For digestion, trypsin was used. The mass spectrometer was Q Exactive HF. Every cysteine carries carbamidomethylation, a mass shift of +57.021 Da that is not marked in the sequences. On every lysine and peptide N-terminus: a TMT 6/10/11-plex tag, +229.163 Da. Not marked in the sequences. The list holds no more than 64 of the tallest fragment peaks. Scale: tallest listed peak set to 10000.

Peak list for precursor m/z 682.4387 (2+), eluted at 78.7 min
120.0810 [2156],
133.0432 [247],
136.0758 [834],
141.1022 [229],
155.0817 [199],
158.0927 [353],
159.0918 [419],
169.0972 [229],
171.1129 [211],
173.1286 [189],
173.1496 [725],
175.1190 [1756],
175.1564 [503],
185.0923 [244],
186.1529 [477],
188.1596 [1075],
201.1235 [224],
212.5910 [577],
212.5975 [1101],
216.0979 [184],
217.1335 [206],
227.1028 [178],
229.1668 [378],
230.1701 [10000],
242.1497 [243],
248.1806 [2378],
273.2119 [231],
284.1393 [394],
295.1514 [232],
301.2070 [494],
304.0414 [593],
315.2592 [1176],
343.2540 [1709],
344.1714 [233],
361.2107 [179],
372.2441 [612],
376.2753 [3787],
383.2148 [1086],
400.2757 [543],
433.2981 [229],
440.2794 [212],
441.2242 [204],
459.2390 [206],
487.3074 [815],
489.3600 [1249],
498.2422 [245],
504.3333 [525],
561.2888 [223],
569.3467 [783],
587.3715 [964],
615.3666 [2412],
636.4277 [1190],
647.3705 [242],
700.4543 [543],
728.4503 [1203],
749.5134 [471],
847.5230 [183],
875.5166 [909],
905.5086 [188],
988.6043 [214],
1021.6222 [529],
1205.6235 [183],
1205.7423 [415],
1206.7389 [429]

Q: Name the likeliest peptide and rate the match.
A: LGSQIFIK (confidence 99%)

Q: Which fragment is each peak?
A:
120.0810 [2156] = imm F,
133.0432 [247] = n/a,
136.0758 [834] = n/a,
141.1022 [229] = n/a,
155.0817 [199] = n/a,
158.0927 [353] = n/a,
159.0918 [419] = n/a,
169.0972 [229] = n/a,
171.1129 [211] = n/a,
173.1286 [189] = n/a,
173.1496 [725] = n/a,
175.1190 [1756] = n/a,
175.1564 [503] = n/a,
185.0923 [244] = n/a,
186.1529 [477] = n/a,
188.1596 [1075] = n/a,
201.1235 [224] = n/a,
212.5910 [577] = n/a,
212.5975 [1101] = n/a,
216.0979 [184] = n/a,
217.1335 [206] = n/a,
227.1028 [178] = n/a,
229.1668 [378] = n/a,
230.1701 [10000] = intact tag,
242.1497 [243] = n/a,
248.1806 [2378] = n/a,
273.2119 [231] = n/a,
284.1393 [394] = n/a,
295.1514 [232] = n/a,
301.2070 [494] = n/a,
304.0414 [593] = n/a,
315.2592 [1176] = a1,
343.2540 [1709] = b1,
344.1714 [233] = n/a,
361.2107 [179] = n/a,
372.2441 [612] = n/a,
376.2753 [3787] = y1,
383.2148 [1086] = n/a,
400.2757 [543] = b2,
433.2981 [229] = n/a,
440.2794 [212] = n/a,
441.2242 [204] = n/a,
459.2390 [206] = n/a,
487.3074 [815] = b3,
489.3600 [1249] = y2,
498.2422 [245] = n/a,
504.3333 [525] = n/a,
561.2888 [223] = n/a,
569.3467 [783] = n/a,
587.3715 [964] = a4,
615.3666 [2412] = b4,
636.4277 [1190] = y3,
647.3705 [242] = n/a,
700.4543 [543] = a5,
728.4503 [1203] = b5,
749.5134 [471] = y4,
847.5230 [183] = a6,
875.5166 [909] = b6,
905.5086 [188] = n/a,
988.6043 [214] = b7,
1021.6222 [529] = y7,
1205.6235 [183] = n/a,
1205.7423 [415] = n/a,
1206.7389 [429] = n/a

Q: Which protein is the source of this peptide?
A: Tight junction protein 2 (Tjp2, Q9Z0U1), residues 303 to 310 (other genes whose proteins hold it: 1).

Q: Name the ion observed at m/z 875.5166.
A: The ion b6 gives the peak at m/z 875.5166; it corresponds to the first 6 residues (LGSQIF), charge 1+.